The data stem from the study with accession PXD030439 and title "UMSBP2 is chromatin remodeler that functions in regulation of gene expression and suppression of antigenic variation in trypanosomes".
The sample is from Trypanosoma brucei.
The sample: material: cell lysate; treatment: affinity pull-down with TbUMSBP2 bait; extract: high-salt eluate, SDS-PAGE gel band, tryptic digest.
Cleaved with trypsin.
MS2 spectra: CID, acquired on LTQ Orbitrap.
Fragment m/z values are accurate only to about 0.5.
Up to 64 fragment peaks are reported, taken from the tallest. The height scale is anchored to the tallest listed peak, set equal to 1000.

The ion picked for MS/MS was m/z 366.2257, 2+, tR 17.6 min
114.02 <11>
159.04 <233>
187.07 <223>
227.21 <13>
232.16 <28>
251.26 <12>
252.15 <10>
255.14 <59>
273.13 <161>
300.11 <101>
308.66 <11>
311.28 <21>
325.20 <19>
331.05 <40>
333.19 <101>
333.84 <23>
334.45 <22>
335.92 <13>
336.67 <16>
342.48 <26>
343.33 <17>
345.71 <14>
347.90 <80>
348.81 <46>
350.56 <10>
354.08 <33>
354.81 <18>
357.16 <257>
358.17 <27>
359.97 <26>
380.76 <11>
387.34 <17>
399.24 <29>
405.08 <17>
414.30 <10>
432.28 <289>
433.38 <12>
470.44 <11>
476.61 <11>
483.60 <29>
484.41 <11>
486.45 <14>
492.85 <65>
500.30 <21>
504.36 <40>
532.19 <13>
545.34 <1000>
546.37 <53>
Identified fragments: 232.16 -> y2, 333.19 -> y3, 432.28 -> y4, 545.34 -> y5, 273.13 -> y5²⁺, 187.07 -> b2, 300.11 -> b3, 399.24 -> b4, 500.30 -> b5, 159.04 -> a2, 357.16 -> prec-H2O²⁺, 433.38 -> y4 M+1, 546.37 -> y5 M+1
First choice: SVIVTGR, 0.95
Elemental formula: C31H58N10O10
Calculated mass: 730.4337 Da
Precursor mass error: +4.2 ppm
From protein: Elongation factor TU, putative (Tb10.389.0070, Q388R1)
Protein positions: 240-246
Protein's organism: Trypanosoma brucei
Precursor neutral mass: 730.437 Da
Order not fixed by the main ion series: S1-V2, G6-R7